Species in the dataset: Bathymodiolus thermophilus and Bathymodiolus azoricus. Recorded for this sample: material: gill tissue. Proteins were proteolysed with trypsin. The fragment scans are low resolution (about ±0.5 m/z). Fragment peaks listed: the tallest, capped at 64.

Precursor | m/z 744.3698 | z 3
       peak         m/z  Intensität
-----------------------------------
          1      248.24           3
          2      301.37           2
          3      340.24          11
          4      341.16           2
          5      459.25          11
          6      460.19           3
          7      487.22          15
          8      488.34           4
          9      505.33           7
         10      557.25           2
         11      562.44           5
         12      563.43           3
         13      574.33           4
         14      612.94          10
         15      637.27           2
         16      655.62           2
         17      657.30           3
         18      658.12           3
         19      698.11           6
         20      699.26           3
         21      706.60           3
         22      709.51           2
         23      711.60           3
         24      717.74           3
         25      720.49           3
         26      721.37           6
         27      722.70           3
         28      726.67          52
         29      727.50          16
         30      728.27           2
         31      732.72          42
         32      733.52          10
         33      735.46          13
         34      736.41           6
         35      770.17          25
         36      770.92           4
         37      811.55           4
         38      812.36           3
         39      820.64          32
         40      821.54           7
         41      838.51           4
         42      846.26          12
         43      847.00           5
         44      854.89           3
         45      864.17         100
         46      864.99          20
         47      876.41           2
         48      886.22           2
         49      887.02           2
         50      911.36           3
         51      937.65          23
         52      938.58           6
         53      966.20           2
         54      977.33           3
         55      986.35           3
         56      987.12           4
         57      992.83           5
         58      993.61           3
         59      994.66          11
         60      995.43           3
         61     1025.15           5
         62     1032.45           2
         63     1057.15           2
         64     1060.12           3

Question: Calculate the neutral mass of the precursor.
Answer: Using (m/z − 1.00728) × 3, the mass is 2230.088 Da.

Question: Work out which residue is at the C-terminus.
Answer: Lysine, written K.

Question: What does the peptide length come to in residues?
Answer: Residues: 21.

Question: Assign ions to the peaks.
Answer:
  248.24 y2 +TK
  562.44 y10++
  612.94 y11++ +T
  698.11 y13++ +GI
  726.67 y14++ +G
  770.17 y15++ +S
  820.64 y16++ +T
  864.17 y17++ +S
  937.65 y18++ +F
  994.66 y19++ +N
  459.25 y4-NH3
  340.24 b3-H2O
  487.22 b4-H2O
  460.19 y4-NH3 isotope
  488.34 b4-H2O isotope

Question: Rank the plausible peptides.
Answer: ENNFSTSGGITNPVHVTIDTK (0.99)

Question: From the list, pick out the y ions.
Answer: y2, y10, y11, y13, y14, y15, y16, y17, y18 and y19.

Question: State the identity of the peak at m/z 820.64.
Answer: m/z 820.64 is y16++: the last 16 residues (TSGGITNPVHVTIDTK), charge 2+.